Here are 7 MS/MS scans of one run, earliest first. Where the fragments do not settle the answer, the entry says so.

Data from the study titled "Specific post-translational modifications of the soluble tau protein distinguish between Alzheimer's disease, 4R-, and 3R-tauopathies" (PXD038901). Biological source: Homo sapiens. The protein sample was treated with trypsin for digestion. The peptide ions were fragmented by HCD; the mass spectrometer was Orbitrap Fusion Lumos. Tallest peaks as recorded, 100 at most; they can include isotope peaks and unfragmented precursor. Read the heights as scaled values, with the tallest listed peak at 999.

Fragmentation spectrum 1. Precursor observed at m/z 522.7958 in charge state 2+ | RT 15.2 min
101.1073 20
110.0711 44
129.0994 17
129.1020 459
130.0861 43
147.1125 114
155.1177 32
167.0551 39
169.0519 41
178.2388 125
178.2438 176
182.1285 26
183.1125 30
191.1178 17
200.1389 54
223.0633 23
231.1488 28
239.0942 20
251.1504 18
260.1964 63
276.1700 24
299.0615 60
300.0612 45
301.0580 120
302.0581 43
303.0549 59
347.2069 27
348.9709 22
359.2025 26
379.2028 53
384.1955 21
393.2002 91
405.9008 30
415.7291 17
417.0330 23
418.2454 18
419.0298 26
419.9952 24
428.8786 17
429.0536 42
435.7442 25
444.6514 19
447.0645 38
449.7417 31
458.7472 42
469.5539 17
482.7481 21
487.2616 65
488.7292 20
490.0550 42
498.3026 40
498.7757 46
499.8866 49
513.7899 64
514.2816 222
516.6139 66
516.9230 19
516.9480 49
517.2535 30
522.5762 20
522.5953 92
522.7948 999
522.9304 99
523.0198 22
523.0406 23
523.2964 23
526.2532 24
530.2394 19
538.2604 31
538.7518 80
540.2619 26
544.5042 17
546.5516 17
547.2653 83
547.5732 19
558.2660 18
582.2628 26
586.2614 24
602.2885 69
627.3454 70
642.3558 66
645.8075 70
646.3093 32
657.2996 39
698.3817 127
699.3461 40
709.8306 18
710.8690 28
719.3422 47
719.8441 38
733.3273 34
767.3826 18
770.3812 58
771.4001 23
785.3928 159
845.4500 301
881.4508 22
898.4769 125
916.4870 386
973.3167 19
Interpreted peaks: 147.1125 is y1, 260.1964 is y2, 498.3026 is y4, 627.3454 is y5, 698.3817 is y6, 845.4500 is y7, 916.4870 is y8, 458.7472 is y8++, 200.1389 is b2, 347.2069 is b3, 418.2454 is b4, 785.3928 is b7, 393.2002 is b7++, 898.4769 is b8, 449.7417 is b8++, 129.1020 is y1-H2O, 130.0861 is y1-NH3, 182.1285 is b2-H2O, 183.1125 is b2-NH3, 767.3826 is b7-H2O, 384.1955 is b7-H2O++, 881.4508 is b8-NH3, 101.1073 is a1, 513.7899 is precursor-H2O++, 514.2816 is precursor-NH3++, 522.7948 is precursor++, 251.1504 is internal HI, 110.0711 is imm H
Ranked matches:
  KAFAETHIK, 99%
Modifications: none
Error: +0.6 ppm
Bond coverage: 7 of 8

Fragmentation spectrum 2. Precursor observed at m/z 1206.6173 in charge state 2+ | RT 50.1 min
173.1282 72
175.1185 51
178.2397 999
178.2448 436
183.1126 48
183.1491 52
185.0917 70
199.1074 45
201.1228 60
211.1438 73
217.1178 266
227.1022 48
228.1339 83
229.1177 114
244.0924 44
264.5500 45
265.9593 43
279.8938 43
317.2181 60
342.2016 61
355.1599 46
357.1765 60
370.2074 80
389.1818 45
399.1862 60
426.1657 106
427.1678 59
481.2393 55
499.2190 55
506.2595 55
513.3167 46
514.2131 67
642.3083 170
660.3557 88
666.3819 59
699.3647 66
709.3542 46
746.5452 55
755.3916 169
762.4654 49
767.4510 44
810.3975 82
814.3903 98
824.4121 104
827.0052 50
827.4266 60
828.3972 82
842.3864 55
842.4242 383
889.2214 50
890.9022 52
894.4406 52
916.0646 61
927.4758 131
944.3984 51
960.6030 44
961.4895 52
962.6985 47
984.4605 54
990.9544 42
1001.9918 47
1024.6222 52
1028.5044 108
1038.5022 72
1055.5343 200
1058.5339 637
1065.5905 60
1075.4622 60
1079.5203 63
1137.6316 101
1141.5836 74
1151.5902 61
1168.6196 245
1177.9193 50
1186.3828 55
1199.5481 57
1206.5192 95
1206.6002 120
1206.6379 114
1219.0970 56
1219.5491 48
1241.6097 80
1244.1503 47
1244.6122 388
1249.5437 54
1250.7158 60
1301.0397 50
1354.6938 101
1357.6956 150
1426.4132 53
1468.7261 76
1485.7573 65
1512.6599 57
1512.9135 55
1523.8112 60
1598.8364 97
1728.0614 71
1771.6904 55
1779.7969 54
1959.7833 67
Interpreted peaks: 217.1178 is y2, 660.3557 is y6, 961.4895 is y9, 1058.5339 is y10, 1244.6122 is y11, 1357.6956 is y12, 1485.7573 is y13, 1598.8364 is y14, 229.1177 is b2, 342.2016 is b3, 814.3903 is b7, 927.4758 is b8, 1055.5343 is b9, 1168.6196 is b10, 1354.6938 is b11, 199.1074 is y2-H2O, 1468.7261 is y13-NH3, 1038.5022 is b9-NH3, 1151.5902 is b10-NH3, 201.1228 is a2, 370.2074 is internal QQL, 399.1862 is internal PSDV, 514.2131 is internal PSDVD, 642.3083 is internal PSDVDK
Ranked matches:
  VELSEQQLQLWPSDVDKLSPT, 99%
Modifications: none
Error: -0.8 ppm
Bond coverage: 10 of 20

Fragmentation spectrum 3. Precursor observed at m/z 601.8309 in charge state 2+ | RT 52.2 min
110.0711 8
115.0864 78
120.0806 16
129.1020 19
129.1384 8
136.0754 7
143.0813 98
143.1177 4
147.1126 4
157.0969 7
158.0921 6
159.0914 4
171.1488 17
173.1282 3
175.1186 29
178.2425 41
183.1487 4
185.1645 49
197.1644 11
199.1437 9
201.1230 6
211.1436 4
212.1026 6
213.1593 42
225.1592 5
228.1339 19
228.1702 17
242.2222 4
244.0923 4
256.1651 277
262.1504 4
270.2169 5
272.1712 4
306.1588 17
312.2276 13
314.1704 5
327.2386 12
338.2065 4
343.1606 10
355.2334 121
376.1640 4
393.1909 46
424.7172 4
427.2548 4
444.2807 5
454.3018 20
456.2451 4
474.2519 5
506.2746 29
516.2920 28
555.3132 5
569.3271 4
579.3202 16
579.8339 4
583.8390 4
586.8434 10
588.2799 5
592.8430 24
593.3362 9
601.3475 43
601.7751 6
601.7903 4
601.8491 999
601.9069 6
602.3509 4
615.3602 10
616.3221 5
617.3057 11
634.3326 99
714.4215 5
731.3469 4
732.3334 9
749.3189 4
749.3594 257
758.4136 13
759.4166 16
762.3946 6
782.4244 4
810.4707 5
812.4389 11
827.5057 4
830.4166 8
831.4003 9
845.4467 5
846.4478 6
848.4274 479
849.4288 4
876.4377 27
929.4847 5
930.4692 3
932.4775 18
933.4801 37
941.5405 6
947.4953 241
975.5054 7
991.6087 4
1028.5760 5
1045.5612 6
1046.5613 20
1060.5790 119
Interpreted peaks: 175.1186 is y1, 306.1588 is y2, 393.1909 is y3, 506.2746 is y4, 634.3326 is y5, 749.3594 is y6, 848.4274 is y7, 424.7172 is y7++, 947.4953 is y8, 474.2519 is y8++, 1060.5790 is y9, 143.0813 is b1, 256.1651 is b2, 355.2334 is b3, 454.3018 is b4, 569.3271 is b5, 810.4707 is b7, 158.0921 is y1-NH3, 376.1640 is y3-NH3, 616.3221 is y5-H2O, 617.3057 is y5-NH3, 731.3469 is y6-H2O, 732.3334 is y6-NH3, 830.4166 is y7-H2O, 831.4003 is y7-NH3, 929.4847 is y8-H2O, 930.4692 is y8-NH3, 115.0864 is a1, 228.1702 is a2, 327.2386 is a3, 171.1488 is internal VV-CO, 173.1282 is internal LS-CO, 185.1645 is internal LV-CO, 199.1437 is internal VV, 201.1230 is internal LS, 213.1593 is internal LV, 244.0923 is internal DQ, 312.2276 is internal LVV, 314.1704 is internal VVD, 343.1606 is internal VDQ, 427.2548 is internal LVVD, 456.2451 is internal VDQL, 849.4288 is y7 M+1
Ranked matches:
  (carb)-VLVVDQLSMR, 85%
  other, 15%
Modifications: carbamylation on the N-terminus
Error: -1.4 ppm
Bond coverage: 9 of 9

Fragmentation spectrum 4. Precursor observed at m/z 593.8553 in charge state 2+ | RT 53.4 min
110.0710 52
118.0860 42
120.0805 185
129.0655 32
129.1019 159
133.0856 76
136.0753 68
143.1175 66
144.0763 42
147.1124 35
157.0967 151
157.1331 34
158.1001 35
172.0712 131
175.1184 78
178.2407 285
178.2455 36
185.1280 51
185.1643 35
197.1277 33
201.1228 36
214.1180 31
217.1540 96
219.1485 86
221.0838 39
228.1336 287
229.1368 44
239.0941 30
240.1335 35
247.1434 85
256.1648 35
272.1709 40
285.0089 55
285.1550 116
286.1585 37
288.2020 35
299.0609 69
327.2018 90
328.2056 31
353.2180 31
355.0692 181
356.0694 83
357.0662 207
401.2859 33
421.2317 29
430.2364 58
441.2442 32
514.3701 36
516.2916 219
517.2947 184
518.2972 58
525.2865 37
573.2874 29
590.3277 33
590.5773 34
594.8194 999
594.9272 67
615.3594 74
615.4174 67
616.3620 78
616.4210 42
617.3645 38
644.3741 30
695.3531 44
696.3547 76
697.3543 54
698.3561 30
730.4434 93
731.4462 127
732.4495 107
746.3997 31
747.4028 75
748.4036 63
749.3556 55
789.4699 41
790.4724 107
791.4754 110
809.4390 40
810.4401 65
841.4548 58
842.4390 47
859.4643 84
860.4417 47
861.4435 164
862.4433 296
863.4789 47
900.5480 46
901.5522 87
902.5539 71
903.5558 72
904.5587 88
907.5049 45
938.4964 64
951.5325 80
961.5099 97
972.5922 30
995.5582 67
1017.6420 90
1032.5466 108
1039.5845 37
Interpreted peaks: no assignments
Ranked matches: no confident match

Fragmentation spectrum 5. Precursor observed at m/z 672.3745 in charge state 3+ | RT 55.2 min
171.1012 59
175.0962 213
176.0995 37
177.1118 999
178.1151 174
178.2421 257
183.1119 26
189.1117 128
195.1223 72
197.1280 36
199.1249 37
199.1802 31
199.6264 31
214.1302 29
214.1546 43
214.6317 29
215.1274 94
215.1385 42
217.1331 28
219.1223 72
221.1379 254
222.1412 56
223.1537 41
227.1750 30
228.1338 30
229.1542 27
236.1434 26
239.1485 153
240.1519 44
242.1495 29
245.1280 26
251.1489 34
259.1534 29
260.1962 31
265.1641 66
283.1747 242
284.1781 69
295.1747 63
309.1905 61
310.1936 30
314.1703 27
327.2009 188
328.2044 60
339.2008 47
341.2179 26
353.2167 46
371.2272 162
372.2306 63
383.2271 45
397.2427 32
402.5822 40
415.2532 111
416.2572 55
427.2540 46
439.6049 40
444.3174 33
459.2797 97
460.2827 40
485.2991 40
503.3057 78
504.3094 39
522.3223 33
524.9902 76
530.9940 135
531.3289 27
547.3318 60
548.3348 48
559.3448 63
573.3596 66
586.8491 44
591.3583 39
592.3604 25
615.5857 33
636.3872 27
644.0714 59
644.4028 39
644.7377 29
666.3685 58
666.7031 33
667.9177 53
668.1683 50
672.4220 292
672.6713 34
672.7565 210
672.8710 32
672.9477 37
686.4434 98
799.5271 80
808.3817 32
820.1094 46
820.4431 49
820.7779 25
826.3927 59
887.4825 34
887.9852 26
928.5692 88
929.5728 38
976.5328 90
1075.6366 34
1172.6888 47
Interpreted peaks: 260.1962 is y2, 444.3174 is y4, 573.3596 is y5, 686.4434 is y6, 799.5271 is y7, 928.5692 is y8, 1075.6366 is y9, 1172.6888 is y10, 586.8491 is y10++, 887.4825 is y15++, 242.1495 is b2, 826.3927 is b7-NH3, 214.1546 is a2, 666.3685 is precursor-H2O+++, 666.7031 is precursor-H2O+++ M+1, 887.9852 is y15++ M+1, 929.5728 is y8 M+1
Ranked matches:
  QLNEKETPFELIEALLK, 90%
Modifications: none
Error: +1.5 ppm
Bond coverage: 9 of 16

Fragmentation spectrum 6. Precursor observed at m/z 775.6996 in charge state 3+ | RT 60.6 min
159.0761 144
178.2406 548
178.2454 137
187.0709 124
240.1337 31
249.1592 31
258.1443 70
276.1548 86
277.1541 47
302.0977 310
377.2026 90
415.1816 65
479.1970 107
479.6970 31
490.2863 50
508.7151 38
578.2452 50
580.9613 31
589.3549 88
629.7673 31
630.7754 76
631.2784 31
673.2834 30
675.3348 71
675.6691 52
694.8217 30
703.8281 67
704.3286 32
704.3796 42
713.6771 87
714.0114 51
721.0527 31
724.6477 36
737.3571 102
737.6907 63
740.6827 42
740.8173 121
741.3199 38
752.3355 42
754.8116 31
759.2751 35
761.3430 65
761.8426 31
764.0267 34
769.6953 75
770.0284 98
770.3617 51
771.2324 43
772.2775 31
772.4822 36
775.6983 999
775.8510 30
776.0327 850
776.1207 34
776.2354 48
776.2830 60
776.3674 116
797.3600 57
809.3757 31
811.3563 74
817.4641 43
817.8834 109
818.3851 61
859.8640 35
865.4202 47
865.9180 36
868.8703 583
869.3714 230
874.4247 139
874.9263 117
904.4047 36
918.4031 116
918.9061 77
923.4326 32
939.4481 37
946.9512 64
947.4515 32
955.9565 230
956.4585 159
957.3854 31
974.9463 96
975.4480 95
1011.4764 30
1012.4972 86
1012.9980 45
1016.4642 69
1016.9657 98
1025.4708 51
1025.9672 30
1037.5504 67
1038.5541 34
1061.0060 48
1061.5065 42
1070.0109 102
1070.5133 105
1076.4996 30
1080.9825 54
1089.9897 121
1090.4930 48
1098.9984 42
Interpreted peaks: 276.1548 is y2, 377.2026 is y3, 490.2863 is y4, 589.3549 is y5, 704.3796 is y6, 817.4641 is y7, 1037.5504 is y9, 761.3430 is y13++, 817.8834 is y14++, 874.4247 is y15++, 955.9565 is y16++, 1012.4972 is y17++, 675.3348 is y17+++, 1070.0109 is y18++, 713.6771 is y18+++, 737.3571 is y19+++, 187.0709 is b2, 302.0977 is b3, 415.1816 is b4, 578.2452 is b5, 957.3854 is b8, 258.1443 is y2-H2O, 752.3355 is y13-H2O++, 809.3757 is y14-NH3++, 865.4202 is y15-H2O++, 946.9512 is y16-H2O++, 1061.0060 is y18-H2O++, 159.0761 is a2, 769.6953 is precursor-H2O+++, 775.6983 is precursor+++, 675.6691 is y17+++ M+1, 714.0114 is y18+++ M+1, 737.6907 is y19+++ M+1, 761.8426 is y13++ M+1, 770.0284 is precursor-H2O+++ M+1, 770.3617 is precursor-H2O+++ M+2, 776.0327 is precursor+++ M+1, 818.3851 is y14++ M+1, 865.9180 is y15-H2O++ M+1, 874.9263 is y15++ M+1, 947.4515 is y16-H2O++ M+1, 956.4585 is y16++ M+1, 1012.9980 is y17++ M+1, 1038.5541 is y9 M+1, 1061.5065 is y18-H2O++ M+1, 1070.5133 is y18++ M+1
Ranked matches:
  DADLYLLDSPFGYLDVLTEK with a calcium ion in place of two protons (+37.947 Da); the site is not settled, 90%

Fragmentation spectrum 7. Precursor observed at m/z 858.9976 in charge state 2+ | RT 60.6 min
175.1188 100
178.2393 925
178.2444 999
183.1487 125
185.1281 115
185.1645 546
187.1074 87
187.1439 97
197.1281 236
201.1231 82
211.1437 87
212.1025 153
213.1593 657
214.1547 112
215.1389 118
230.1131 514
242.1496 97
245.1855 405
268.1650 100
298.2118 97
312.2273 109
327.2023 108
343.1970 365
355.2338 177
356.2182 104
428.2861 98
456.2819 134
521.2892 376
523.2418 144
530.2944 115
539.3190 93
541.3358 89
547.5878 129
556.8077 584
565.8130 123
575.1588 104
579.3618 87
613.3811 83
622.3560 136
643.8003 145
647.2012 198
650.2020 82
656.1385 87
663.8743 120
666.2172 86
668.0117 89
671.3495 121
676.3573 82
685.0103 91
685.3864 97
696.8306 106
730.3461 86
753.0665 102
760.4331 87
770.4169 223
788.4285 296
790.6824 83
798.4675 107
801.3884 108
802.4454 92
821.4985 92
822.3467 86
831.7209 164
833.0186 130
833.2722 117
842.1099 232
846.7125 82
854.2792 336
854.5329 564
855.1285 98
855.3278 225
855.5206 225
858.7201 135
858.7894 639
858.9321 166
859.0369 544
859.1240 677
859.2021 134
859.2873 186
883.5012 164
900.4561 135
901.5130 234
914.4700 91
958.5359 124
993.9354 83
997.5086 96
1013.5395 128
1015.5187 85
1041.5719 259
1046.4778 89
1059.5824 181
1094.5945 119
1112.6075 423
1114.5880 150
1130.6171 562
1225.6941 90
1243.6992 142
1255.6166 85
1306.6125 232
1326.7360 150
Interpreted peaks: 245.1855 is y2, 213.1593 is b2, 312.2273 is b3, 788.4285 is b9, 901.5130 is b10, 958.5359 is b11, 1059.5824 is b12, 1130.6171 is b13, 1243.6992 is b14, 355.2338 is y3-H2O, 356.2182 is y3-NH3, 456.2819 is y4-H2O, 798.4675 is y8-H2O, 770.4169 is b9-H2O, 883.5012 is b10-H2O, 1041.5719 is b12-H2O, 1112.6075 is b13-H2O, 1225.6941 is b14-H2O, 1326.7360 is b15-H2O, 185.1645 is a2, 760.4331 is a9, 212.1025 is internal GTA-H2O, 230.1131 is internal GTA, 327.2023 is internal LVGG, 343.1970 is internal LTQ
Ranked matches:
  VLVGGGTGFIGTALTQLL, 99%
Modifications: none
Error: -0.9 ppm
Bond coverage: 9 of 17